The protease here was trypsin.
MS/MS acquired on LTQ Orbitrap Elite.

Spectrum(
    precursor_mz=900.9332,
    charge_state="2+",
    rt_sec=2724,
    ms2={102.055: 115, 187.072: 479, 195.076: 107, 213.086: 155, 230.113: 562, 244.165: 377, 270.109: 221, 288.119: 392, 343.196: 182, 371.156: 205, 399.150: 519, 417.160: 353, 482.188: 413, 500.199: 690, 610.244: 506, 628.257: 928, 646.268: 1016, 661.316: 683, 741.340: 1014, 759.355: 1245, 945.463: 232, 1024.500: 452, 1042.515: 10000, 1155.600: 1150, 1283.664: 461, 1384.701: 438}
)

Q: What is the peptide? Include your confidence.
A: ETGETQIPNAVSDNTPK - 99%

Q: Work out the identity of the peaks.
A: 244.165 (y2), 661.316 (y6), 945.463 (y9), 1042.515 (y10), 1155.600 (y11), 1283.664 (y12), 1384.701 (y13), 288.119 (b3), 417.160 (b4), 646.268 (b6), 759.355 (b7), 1024.500 (y10-18), 213.086 (b2-18), 270.109 (b3-18), 399.150 (b4-18), 500.199 (b5-18), 628.257 (b6-18), 741.340 (b7-18), 102.055 (a1), 187.072 (internal-GE), 230.113 (internal-TQ), 343.196 (internal-TQI)

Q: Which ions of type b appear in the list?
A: b3, b4, b6 and b7.

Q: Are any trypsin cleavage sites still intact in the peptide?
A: None.